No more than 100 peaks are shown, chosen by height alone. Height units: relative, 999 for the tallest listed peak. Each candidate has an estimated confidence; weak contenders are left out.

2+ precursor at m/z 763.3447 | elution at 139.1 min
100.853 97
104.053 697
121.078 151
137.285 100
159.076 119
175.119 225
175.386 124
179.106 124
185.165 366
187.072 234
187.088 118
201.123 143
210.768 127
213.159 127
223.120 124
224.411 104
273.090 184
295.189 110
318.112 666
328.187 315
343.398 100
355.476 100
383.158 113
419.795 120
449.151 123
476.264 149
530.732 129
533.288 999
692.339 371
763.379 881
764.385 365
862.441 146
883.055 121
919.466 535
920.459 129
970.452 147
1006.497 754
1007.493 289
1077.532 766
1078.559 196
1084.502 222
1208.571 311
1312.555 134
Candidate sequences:
  DAMMASGVASEVMAR, very high
Modifications: none | Formula: C60H104N18O22S3 | Monoisotopic mass: 1524.6735 Da | Precursor error: +0.9 ppm | Share of listed intensity explained: 47% | Bond coverage: 9 of 14 | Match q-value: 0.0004 | Source protein: FAS1 domain-containing protein (LOC112278159, A0A2K1IBX3) | Location: 42-56 | Species: Physcomitrium patens
Assignments: y11 (1077.532), y10 (1006.497), imm M (104.053), b3 (318.112), y9 (919.466), y6 (692.339), y12 (1208.571), y10 isotope (1007.493), b2 (187.072), y1 (175.119), y4 (476.264), y8 (862.441), b4 (449.151), a2 (159.076)

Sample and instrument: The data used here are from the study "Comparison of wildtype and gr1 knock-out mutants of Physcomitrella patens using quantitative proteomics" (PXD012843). The biological material was derived from Physcomitrium patens. Protein cleavage by trypsin. The spectra come from Q Exactive, and fragmentation was by HCD.